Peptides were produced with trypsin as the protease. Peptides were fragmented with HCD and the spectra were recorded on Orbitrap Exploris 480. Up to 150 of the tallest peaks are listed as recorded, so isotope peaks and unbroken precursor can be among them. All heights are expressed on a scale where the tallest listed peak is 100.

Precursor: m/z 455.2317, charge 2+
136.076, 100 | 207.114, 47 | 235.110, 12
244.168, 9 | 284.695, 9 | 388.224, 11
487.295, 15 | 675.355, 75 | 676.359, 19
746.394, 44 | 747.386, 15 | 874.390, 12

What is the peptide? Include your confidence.
YAGMVSGPK, secure, 99%

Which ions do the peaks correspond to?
{"136.076": "imm. Y", "207.114": "a2", "235.110": "b2", "244.168": "y2", "388.224": "y4", "487.295": "y5", "675.355": "y7", "676.359": "y7 isotope", "746.394": "y8"}

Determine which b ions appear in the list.
b2.

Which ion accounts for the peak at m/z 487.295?
The annotation at m/z 487.295 is y5, which stands for the last 5 residues (VSGPK), charge 1+.

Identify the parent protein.
succinate dehydrogenase (DEACI_2530, A0A8S0X5Q6), residues 394 to 402.